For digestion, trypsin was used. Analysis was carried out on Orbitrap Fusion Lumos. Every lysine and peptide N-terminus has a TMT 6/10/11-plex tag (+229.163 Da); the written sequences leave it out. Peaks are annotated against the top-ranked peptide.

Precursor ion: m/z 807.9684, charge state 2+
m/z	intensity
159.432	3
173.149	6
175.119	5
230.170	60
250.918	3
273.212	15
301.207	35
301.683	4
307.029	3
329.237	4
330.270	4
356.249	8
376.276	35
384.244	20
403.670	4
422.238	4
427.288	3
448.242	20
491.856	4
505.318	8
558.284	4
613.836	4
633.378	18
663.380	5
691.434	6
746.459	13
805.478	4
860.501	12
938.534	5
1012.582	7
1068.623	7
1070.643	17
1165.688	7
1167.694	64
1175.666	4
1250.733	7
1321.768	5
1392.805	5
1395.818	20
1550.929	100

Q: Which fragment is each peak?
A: tag ion = 230.170, a1 = 273.212, b1 = 301.207, y1 = 376.276, b2-CH4SO = 384.244, y5-NH3++ = 422.238, b2 = 448.242, y2 = 505.318, y3 = 633.378, int. PPINLQ = 663.380, b5-CH4SO = 691.434, y4 = 746.459, b6-CH4SO = 805.478, y5 = 860.501, y7 = 1070.643, y8 = 1167.694, b9-CH4SO = 1175.666, y9-CH4SO = 1250.733

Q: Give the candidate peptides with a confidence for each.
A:
1) AM[Oxidation]PPINLQEK, 99%

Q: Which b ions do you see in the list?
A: b1 and b2.

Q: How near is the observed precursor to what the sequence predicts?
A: Against the calculated m/z of 807.9681, the error is +0.4 ppm.

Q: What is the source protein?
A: Enhancer of mRNA-decapping protein 4 (EDC4, A0A8C0SNP9), residues 69 to 78.